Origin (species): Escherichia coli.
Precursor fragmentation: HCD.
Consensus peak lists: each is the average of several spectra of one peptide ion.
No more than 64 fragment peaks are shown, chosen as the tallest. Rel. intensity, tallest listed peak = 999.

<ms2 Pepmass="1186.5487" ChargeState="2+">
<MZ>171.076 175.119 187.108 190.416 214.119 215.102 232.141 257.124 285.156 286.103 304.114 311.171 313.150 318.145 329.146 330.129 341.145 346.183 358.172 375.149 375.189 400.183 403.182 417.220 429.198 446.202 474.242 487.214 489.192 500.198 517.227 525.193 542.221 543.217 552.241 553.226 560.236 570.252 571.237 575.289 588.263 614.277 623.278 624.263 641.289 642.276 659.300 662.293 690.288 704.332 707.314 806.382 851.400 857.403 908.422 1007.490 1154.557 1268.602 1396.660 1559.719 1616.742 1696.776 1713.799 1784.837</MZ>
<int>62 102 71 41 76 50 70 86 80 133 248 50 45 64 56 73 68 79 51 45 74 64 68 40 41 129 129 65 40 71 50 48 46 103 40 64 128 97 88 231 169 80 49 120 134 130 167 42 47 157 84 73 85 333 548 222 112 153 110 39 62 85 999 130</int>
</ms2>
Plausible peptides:
1. TSDVNAAPGYQNFVGFETGANGR - 0.99
Chemical formula: C102H150N30O36
From protein: Colicin I receptor (cirA, P17315)
Protein's organism: Escherichia coli
Ion assignments:
171.076 b2-H2O
175.119 y1
187.108 internal DV-CO
214.119 internal VN
215.102 internal DV
232.141 y2
257.124 internal NAA
285.156 internal VNA
286.103 b3-H2O
304.114 b3
318.145 internal PGY
329.146 internal DVN
346.183 y3
375.189 a4
400.183 internal DVNA
403.182 b4
417.220 y4
446.202 internal PGYQ
474.242 y5
500.198 b5-NH3
517.227 b5
570.252 b6-H2O
571.237 b6-NH3
575.289 y6
588.263 b6
641.289 b7-H2O
642.276 b7-NH3
659.300 b7
704.332 y7
707.314 internal PGYQNF
851.400 y8
857.403 y16^2
908.422 y9
1007.490 y10
1154.557 y11
1268.602 y12
1396.660 y13
1559.719 y14
1616.742 y15
1696.776 y16-NH3
1713.799 y16
1784.837 y17